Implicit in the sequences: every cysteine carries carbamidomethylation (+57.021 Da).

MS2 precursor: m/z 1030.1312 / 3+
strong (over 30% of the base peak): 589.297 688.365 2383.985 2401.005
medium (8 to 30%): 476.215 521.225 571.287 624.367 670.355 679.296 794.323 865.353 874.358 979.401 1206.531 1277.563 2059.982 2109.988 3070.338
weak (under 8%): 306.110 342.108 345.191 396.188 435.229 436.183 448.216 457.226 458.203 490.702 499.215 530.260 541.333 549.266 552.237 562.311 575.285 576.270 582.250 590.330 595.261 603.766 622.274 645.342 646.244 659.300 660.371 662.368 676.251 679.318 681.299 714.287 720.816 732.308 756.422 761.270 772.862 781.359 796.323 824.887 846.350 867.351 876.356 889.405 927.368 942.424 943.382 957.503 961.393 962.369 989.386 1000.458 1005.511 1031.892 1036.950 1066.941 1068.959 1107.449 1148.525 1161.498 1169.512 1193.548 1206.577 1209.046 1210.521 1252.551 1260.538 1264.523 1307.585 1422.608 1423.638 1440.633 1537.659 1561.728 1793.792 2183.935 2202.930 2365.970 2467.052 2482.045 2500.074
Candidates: {"M[Oxidation]GTAVLVPTAGGDM[Oxidation]DLSYANLNADGTCWR": "99%"}
PTMs: oxidation on M1 and oxidation on M14; Molecular formula: C129H202N36O46S3; Monoisotopic mass: 3087.3736 Da; Error: -0.6 ppm; Explained intensity: 73%; Backbone bonds with an ion: 15 of 28; Protein: Prostaglandin D2 synthase b, tandem duplicate 1 (LOC116038036, A0A8C9X7M2); Protein positions: 58-86; Order not shown by the fragments: M1-T3, A4-V5, P8-A10, G11-L16, N20-L21, C27-R29
Peak annotations: 306.110 is b3, 436.183 is SYAN internal, 458.203 is b5-H2O, 476.215 is b5, 499.215 is PTAGGD internal, 521.225 is y3, 571.287 is b6-H2O, 589.297 is b6, 603.766 is y10++, 622.274 is y4, 624.367 is b7-CH4SO, 660.371 is a7, 670.355 is b7-H2O, 679.296 is y5, 688.365 is b7, 720.816 is y12++, 794.323 is y6, 865.353 is y7, 943.382 is y16-NH3++, 957.503 is b10, 961.393 is y8-H2O, 962.369 is y8-NH3, 979.401 is y8, 1206.531 is y10, 1260.538 is y11-NH3, 1277.563 is y11, 1422.608 is y12-H2O, 1440.633 is y12, 1561.728 is b16, 1793.792 is b18-H2O, 2109.988 is b21, 2383.985 is y22-NH3, 2401.005 is y22, 2482.045 is y23-H2O, 2500.074 is y23

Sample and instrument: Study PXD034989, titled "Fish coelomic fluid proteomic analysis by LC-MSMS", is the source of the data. The protease used was trypsin. Data were collected on timsTOF Pro.